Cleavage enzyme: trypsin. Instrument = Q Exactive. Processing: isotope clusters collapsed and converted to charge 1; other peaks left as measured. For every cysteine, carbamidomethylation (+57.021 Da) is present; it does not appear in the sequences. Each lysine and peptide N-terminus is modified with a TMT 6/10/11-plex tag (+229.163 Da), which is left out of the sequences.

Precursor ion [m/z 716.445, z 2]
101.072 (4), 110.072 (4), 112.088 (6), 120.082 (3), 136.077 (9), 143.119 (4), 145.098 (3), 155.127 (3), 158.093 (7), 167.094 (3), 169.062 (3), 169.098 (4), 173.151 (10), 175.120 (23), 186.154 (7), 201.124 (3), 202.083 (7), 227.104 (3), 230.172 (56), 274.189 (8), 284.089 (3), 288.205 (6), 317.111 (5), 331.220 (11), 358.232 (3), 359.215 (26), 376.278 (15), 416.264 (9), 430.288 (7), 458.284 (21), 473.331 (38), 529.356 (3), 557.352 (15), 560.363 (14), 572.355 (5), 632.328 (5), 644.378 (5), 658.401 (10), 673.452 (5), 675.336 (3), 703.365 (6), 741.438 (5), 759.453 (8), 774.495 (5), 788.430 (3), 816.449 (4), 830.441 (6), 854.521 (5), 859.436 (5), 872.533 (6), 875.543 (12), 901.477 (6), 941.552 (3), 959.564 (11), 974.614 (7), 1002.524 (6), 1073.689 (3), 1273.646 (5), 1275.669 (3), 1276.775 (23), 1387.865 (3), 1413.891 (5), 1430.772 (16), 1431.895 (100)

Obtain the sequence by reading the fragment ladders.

The neutral mass calculated from the precursor m/z 716.445 and charge 2+ is 1430.875 Da.

y series | from C-terminus | start H2O + H+ (19.018):
y1 376.278: +357.260 = K(+229.16)
y2 473.331: +97.053 = P
y3 560.363: +87.032 = S
y4 673.452: +113.089 = L/I
y5 774.495: +101.043 = T
y6 875.543: +101.048 = T
y7 974.614: +99.071 = V
y8 1073.689: +99.075 = V
From the last y ion up to MH+: 358.19 = E with the terminal +229.16

b ladder from the N-terminus, baseline proton = 1.007:
b1 359.215: +358.208 = E with the terminal +229.16
b2 458.284: +99.069 = V
b3 557.352: +99.068 = V
b4 658.401: +101.049 = T
b5 759.453: +101.052 = T
b6 872.533: +113.080 = L/I
b7 959.564: +87.031 = S
Last b -> MH+ - H2O (whole peptide): 454.31 = possibly K(+229.16) + P (order not shown)

matched_peptide = EVVTTLSPK; calculated_mass = 1430.875 Da. Caveat: nothing in these steps tells L from I.

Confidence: 0.99
Explained peaks:
p+	1431.895
intact tag	230.172
y2+	473.331
b1+	359.215
b2+	458.284
y1+	376.278
b3+	557.352
y3+	560.363
y6+	875.543
a1+	331.220
b7+	959.564
b4+	658.401
b5+	759.453
a2+	430.288
y7+	974.614
b6+	872.533
b5-H2O+	741.438
y4+	673.452
y5+	774.495
b6-H2O+	854.521
y8+	1073.689
a3+	529.356
b7-H2O+	941.552